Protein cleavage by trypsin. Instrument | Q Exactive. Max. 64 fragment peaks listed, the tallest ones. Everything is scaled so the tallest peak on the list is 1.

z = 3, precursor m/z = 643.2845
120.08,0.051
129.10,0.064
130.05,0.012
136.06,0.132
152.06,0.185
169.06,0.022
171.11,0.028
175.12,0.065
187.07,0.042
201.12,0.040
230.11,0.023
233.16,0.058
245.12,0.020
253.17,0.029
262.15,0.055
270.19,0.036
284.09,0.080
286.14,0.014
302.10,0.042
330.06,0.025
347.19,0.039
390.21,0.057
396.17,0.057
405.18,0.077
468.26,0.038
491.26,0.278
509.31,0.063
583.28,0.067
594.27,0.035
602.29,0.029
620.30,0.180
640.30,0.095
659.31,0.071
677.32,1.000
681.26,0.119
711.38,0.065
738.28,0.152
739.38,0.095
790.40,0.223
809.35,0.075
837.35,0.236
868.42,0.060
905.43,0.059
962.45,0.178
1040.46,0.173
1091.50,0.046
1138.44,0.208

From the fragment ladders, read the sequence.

A precursor at m/z 643.2845 with charge 3+ means a neutral mass of 1926.832 Da.

y series, read from the C-terminus, starting from water plus a proton (19.018):
y1 175.12: +156.10 = R
y2 262.15: +87.03 = S
y3 390.21: +128.06 = Q
y4 491.26: +101.05 = T
y5 620.30: +129.04 = E
y6 677.32: +57.02 = G
y7 790.40: +113.08 = L/I
y8 905.43: +115.03 = D
y9 962.45: +57.02 = G
y10 1091.50: +129.05 = E
Delta (MH+ - last y): 836.34 = a stretch of undetermined residues

b ions: N-terminus first, starting mass one proton (1.007):
b2 270.19: +269.18 = a gap that could be L/I + R
b ion 681.26: +411.07 = a stretch of undetermined residues
b ion 738.28: +57.02 = G
b ion 837.35: +99.07 = V
b ion 1138.44: +301.09 = a gap that could be D + W

What the steps support is [269.18 Da][411.07 Da]GVEGDLGETQSR; they leave the rest open. I and L are not distinguished.

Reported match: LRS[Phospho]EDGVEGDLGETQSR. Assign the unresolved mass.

- LR: calculated 269.185, observed 269.18
- S[Phospho]ED: calculated 411.068, observed 411.07
Whole peptide: calculated 1926.832 Da, measured 1926.832.

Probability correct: 99%
Labelled peaks:
677.32  y6
491.26  y4
837.35  b7
790.40  y7
1138.44  b10
620.30  y5
962.45  y9
1040.46  b10-H3PO4
738.28  b6
681.26  b5
640.30  b6-H3PO4
284.09  internal EDG-H2O
809.35  a7
659.31  y6-H2O
583.28  b5-H3PO4
175.12  y1
868.42  b8-H3PO4
905.43  y8
390.21  y3
262.15  y2
1091.50  y10
302.10  internal EDG
187.07  internal EG
468.26  b4-H3PO4
270.19  b2
253.17  b2-NH3
602.29  y5-H2O
171.11  internal LG
230.11  internal TQ
169.06  internal EG-H2O
245.12  y2-NH3
286.14  internal GVE